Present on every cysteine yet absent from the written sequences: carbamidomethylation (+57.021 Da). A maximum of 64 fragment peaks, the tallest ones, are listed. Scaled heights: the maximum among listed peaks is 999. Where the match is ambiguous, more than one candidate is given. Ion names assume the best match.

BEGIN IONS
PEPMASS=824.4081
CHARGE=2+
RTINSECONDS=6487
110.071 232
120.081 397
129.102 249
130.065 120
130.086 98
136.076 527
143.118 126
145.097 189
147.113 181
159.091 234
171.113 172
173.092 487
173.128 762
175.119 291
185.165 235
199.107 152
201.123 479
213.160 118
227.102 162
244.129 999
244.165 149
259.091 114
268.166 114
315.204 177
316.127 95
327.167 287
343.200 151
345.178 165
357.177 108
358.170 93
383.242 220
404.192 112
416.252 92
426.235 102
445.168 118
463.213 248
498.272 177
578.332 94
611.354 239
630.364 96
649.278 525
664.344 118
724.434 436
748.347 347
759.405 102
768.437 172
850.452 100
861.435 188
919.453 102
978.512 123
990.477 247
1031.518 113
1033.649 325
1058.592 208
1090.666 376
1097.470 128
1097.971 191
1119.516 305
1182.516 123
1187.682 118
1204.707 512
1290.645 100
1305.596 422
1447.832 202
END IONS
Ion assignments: 147.113 [y1]; 244.165 [y2]; 171.113 [b2]; 357.177 [b4]; 129.102 [y1-H2O]; 130.086 [y1-NH3]; 143.118 [a2]; 120.081 [immonium F]
Leading candidate: LGADEDSFVILDEPK [90%]
Chemical formula: C73H114N16O27 | Calculated monoisotopic mass: 1646.8039 Da | Precursor error: -1.4 ppm | Share of listed intensity explained: 10% | Backbone bonds with an ion: 4 of 14 | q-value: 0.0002 | Protein match: Claspin (Clspn, Q80YR7) | Protein positions: 516-530 | Species: Mus musculus | Precursor neutral mass: 1646.802 Da

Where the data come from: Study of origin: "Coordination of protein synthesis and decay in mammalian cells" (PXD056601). The analysed material came from Mus musculus. Cleavage enzyme: trypsin. Instrument: Orbitrap Exploris 480, HCD.